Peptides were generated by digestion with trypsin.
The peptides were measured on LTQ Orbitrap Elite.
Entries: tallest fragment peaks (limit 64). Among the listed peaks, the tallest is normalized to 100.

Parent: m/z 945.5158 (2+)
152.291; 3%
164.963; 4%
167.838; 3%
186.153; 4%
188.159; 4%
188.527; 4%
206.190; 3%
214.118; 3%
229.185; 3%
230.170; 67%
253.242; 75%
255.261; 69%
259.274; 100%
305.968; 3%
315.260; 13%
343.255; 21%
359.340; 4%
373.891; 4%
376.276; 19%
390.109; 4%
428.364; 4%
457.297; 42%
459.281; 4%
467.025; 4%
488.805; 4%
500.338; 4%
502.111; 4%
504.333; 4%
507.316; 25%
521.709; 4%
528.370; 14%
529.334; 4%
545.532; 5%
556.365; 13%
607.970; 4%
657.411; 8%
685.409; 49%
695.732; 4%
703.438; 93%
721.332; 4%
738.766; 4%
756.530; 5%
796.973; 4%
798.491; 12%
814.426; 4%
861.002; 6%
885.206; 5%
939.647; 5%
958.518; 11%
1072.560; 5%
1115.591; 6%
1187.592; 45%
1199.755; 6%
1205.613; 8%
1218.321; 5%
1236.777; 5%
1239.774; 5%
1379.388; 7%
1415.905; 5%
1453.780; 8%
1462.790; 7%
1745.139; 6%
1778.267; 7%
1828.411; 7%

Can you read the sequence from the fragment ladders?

For precursor m/z 945.5158 and charge 2+: neutral mass 1889.017 Da.

From a start of water plus a proton (19.018), the y ions read from the C-terminal end:
y1 376.276: +357.258 = K(+229.16)
y2 507.316: +131.040 = M
y4 703.438: +196.122 = possibly P + V
y ion 1205.613: +502.175 = a gap of unknown composition
From the final y ion to the whole peptide (MH+): 684.41 = a gap of unknown composition

b ladder as read from the N-terminus, with a proton (1.007) as the base:
b1 343.255: +342.248 = L/I with the terminal +229.16
b2 457.297: +114.042 = N
b3 556.365: +99.068 = V
b4 685.409: +129.044 = E
b5 798.491: +113.082 = L/I
b6 958.518: +160.027 = C(+57.02)
b7 1072.560: +114.042 = N
b8 1187.592: +115.032 = D

Reading, N- to C-terminus: [+229.1629]-LNVELC[+57.0215]ND{196.122}MK[+229.1629] (unresolved stretches are given as masses). L stands for leucine or isoleucine, which have the same mass.

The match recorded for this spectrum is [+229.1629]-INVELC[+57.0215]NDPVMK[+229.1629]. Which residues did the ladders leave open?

- PV: calculated 196.121, observed 196.122
The peptide's calculated mass is 1889.016 Da.

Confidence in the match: 0.99
Matched peaks:
* 214.118 = int. NV
* 230.170 = tag ion
* 315.260 = a1
* 343.255 = b1
* 376.276 = y1
* 390.109 = int. C[+57.0215]ND
* 457.297 = b2
* 507.316 = y2
* 528.370 = a3
* 556.365 = b3
* 657.411 = a4
* 685.409 = b4
* 703.438 = y4
* 798.491 = b5
* 958.518 = b6
* 1072.560 = b7
* 1187.592 = b8
* 1205.613 = y8